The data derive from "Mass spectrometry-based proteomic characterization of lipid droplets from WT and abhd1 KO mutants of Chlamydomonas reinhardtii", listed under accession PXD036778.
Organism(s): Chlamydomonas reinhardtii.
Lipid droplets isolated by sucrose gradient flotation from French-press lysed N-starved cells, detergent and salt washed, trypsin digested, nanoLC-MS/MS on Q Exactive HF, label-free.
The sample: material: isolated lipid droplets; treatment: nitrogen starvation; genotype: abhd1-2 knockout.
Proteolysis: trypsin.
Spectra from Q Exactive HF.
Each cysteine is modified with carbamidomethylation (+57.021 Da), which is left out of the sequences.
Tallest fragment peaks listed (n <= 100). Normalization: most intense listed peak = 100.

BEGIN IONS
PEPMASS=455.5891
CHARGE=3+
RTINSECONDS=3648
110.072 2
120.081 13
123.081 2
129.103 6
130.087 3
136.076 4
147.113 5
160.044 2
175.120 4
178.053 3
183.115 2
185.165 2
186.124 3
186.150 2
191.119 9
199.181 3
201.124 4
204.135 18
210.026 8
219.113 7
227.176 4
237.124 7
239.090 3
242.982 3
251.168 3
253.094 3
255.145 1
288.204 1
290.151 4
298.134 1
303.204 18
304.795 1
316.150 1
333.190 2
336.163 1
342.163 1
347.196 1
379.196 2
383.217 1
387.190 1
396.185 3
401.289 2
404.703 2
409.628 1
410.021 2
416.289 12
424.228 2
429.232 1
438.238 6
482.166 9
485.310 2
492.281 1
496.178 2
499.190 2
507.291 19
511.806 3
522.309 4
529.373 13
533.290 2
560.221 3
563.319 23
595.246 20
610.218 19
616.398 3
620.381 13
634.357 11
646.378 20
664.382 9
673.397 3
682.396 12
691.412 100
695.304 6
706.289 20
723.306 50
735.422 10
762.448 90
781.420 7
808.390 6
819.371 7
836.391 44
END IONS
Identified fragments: 147.11: y1; 204.14: y2; 303.20: y3; 416.29: y4; 529.37: y5; 511.81: y9++; 595.25: b5; 723.31: b6; 836.39: b7; 129.10: y1-H2O; 130.09: y1-NH3; 186.12: y2-H2O; 819.37: b7-NH3; 482.17: internal-NDHD; 496.18: internal-DHDQ; 110.07: imm(H)
Top candidate: LNDHDQILLVGK, 99%
PTMs: none
Calculated mass: 1363.7460 Da
Mass error: -0.4 ppm
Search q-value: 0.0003
Protein match: Phosphatidate cytidylyltransferase (CHLRE_03g186200v5, A0A2K3DY25)
Taxon: Chlamydomonas reinhardtii
Order taken from the database: L1-D3, H4-D5